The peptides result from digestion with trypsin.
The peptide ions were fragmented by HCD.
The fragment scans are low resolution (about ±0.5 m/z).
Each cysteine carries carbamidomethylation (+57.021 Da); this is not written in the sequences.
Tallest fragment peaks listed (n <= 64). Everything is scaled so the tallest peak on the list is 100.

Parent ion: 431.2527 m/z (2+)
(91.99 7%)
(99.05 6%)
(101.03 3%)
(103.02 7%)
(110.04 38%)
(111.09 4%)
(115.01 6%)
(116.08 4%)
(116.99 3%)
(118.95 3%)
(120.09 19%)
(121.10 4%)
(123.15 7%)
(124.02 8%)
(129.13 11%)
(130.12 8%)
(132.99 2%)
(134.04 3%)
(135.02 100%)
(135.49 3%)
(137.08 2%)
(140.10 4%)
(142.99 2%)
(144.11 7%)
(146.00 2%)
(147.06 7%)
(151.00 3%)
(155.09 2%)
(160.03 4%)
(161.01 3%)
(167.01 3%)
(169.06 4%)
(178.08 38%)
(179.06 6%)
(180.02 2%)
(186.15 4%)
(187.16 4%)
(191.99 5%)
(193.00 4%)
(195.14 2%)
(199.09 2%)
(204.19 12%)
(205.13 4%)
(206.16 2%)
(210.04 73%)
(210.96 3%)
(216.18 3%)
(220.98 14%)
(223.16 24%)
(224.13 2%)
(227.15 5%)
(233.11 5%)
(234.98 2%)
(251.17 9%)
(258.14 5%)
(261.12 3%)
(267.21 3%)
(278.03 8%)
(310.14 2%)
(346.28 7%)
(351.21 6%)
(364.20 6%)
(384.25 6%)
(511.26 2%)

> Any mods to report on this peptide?
None.

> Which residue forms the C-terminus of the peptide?
Lysine (K)

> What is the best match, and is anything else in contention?
#1 HILFFGK	95%

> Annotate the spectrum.
147.06,y1 +K
204.19,y2 +G
351.21,y3 +F
251.17,b2 +HI
364.20,b3 +L
511.26,b4 +F
129.13,y1-H2O
186.15,y2-H2O
187.16,y2-NH3
233.11,b2-H2O
346.28,b3-H2O
223.16,a2
120.09,immonium F

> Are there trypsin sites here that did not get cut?
Zero.